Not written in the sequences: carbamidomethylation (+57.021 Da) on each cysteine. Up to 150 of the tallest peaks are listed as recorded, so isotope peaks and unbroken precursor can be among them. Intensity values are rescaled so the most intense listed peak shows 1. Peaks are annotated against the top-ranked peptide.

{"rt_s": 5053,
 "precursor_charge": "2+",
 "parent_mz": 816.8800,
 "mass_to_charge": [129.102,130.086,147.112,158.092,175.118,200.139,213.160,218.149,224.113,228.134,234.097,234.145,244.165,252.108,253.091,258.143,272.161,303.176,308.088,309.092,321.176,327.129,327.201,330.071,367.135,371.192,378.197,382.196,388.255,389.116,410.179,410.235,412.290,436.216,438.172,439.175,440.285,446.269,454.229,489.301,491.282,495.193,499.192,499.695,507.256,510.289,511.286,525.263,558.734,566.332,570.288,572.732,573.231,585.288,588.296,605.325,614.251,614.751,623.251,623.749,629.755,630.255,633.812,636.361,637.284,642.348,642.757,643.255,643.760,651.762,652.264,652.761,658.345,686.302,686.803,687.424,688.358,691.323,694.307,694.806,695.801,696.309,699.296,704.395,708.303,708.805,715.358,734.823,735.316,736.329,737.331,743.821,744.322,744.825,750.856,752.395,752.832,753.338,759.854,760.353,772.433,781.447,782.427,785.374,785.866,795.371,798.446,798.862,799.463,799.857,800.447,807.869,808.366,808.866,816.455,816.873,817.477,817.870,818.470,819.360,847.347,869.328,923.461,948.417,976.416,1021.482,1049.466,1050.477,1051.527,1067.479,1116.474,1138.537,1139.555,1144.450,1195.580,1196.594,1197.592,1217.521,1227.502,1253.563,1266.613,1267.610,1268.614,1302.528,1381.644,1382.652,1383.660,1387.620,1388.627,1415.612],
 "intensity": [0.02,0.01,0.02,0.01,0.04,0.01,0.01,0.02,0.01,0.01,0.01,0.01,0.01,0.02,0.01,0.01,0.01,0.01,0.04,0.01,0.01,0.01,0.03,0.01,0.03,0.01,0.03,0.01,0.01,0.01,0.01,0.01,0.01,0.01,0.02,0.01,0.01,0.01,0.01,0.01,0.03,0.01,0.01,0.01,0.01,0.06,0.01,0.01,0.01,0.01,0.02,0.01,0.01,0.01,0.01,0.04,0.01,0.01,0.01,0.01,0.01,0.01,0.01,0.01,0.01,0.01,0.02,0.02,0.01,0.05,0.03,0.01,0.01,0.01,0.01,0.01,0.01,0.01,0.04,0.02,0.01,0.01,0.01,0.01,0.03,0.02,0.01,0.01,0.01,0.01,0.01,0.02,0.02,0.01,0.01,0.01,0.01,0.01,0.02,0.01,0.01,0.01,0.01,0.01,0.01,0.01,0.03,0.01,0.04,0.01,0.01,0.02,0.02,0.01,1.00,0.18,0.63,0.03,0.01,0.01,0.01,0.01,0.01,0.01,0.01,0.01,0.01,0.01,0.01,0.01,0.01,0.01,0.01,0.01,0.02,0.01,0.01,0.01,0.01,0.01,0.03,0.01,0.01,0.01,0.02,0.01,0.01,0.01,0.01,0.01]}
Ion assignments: -
Call: unassigned

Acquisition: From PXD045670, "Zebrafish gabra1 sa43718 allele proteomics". This one is from Danio rerio. Recorded for this sample: material: whole brain homogenate. Digestion: trypsin. The instrument in this experiment was Q Exactive.